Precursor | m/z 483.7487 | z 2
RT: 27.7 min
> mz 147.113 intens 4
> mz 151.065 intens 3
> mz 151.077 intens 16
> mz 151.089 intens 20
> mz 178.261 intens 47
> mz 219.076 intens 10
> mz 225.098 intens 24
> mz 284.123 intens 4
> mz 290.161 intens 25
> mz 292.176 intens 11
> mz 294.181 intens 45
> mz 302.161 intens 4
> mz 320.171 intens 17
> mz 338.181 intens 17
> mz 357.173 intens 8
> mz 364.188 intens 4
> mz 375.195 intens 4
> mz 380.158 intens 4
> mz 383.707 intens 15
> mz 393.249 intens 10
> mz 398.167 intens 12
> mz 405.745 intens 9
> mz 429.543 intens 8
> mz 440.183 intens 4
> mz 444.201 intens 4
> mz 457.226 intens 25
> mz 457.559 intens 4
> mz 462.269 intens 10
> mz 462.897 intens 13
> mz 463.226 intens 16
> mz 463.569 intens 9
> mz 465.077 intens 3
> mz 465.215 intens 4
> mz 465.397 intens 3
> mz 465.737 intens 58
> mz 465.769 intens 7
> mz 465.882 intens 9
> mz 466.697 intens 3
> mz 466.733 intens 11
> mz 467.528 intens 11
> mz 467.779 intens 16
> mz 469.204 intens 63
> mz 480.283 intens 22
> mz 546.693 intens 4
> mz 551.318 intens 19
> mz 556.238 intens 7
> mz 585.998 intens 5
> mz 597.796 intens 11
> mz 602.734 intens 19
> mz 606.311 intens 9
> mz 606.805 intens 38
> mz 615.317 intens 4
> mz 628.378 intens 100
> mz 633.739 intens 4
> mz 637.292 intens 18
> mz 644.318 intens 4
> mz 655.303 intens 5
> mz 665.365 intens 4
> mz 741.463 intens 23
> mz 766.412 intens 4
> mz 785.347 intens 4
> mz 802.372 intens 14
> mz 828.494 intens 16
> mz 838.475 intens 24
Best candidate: EATNASVFK, probability 0.99
Elemental formula: C42H67N11O15; Calculated monoisotopic mass: 965.4818 Da; Error: +1.1 ppm; Matched intensity: 25%; Precursor neutral mass: 965.483 Da
Labelled peaks: y1+ = 147.11, b3-H2O+ = 284.12, y2+ = 294.18, y7-NH3++ = 375.20, y7++ = 383.71, y3+ = 393.25, b4-H2O+ = 398.17, y4-H2O+ = 462.27, b5-H2O+ = 469.20, y4+ = 480.28, y5+ = 551.32, b6-H2O+ = 556.24, b7-H2O+ = 655.30, y6+ = 665.37, y7+ = 766.41, b8-H2O+ = 802.37

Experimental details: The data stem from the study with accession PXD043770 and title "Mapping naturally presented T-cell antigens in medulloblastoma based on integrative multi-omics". The sample was taken from Homo sapiens. Sample details: material: brain tumor tissue; clinical group: medulloblastoma; extract: HLA class I immunoprecipitation (W6/32). Digestion: none; peptides measured without protease treatment. The mass spectrometer used was Orbitrap Fusion Lumos, with CID as the fragmentation method.